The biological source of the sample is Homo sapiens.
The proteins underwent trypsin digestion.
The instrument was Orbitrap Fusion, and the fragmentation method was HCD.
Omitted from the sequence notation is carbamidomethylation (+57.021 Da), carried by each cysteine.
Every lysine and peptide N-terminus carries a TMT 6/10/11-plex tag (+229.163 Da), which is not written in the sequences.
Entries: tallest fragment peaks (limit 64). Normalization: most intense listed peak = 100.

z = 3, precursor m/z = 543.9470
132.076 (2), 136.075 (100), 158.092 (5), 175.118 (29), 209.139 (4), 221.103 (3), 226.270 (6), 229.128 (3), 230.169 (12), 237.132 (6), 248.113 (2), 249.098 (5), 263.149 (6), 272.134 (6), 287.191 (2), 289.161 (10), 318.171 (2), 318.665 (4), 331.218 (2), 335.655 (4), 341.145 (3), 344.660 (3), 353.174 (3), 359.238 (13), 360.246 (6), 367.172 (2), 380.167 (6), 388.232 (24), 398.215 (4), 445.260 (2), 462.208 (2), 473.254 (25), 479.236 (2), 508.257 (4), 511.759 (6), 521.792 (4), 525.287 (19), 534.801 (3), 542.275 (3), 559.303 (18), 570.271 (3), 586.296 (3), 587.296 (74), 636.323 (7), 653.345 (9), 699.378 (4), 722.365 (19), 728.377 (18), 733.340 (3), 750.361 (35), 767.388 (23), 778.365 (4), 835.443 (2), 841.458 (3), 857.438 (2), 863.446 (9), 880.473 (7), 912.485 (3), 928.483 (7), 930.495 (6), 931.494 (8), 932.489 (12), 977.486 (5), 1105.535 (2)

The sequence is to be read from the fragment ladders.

Charge 3+ and m/z 543.9470 put the neutral mass of the precursor at 1628.819 Da.

y-ion series, C-terminus onward, starting at 19.018 (water plus a proton):
y1 175.118: +156.100 = R
y2 289.161: +114.043 = N
y3 388.232: +99.071 = V
y4 525.287: +137.055 = H
y5 653.345: +128.058 = Q
y6 767.388: +114.043 = N
y7 880.473: +113.085 = L/I
Last y -> MH+ (whole peptide): 749.35 = residues left unassigned

Starting from a proton (1.007), the b series reads from the N-terminus:
b2 473.254: +472.247 = a gap that could be D + Q, or E + N, or G + W, after taking off the terminal +229.16
b3 587.296: +114.042 = N
b4 750.361: +163.065 = Y
b5 863.446: +113.085 = L/I
b6 977.486: +114.040 = N
b7 1105.535: +128.049 = Q

From these steps alone: [472.247]NYLNQHVNR. L stands for leucine or isoleucine, which have the same mass.

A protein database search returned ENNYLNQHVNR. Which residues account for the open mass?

The gap of 472.247 is [TMT6plex]-EN, calculated 472.248.
Total: 1628.822 Da calculated, 1628.819 Da from the precursor.

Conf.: 0.98
Marked peaks:
| m/z | ion |
|---|---|
| 175.118 | y(1) +R |
| 289.161 | y(2) +N |
| 388.232 | y(3) +V |
| 525.287 | y(4) +H |
| 263.149 | y(4) 2+ |
| 653.345 | y(5) +Q |
| 767.388 | y(6) +N |
| 880.473 | y(7) +L |
| 473.254 | b(2) +EN |
| 587.296 | b(3) +N |
| 750.361 | b(4) +Y |
| 863.446 | b(5) +L |
| 977.486 | b(6) +N |
| 1105.535 | b(7) +Q |
| 158.092 | y(1)-NH3 |
| 272.134 | y(2)-NH3 |
| 508.257 | y(4)-NH3 |
| 318.665 | y(5)-NH3 2+ |
| 570.271 | b(3)-NH3 |
| 733.340 | b(4)-NH3 |
| 331.218 | a(1) |
| 445.260 | a(2) |
| 559.303 | a(3) |
| 722.365 | a(4) |
| 835.443 | a(5) |
| 209.139 | internal HV-CO |
| 237.132 | internal HV |
| 380.167 | internal NQH |
| 479.236 | internal NQHV |
| 136.075 | immonium Y |
| 230.169 | intact tag |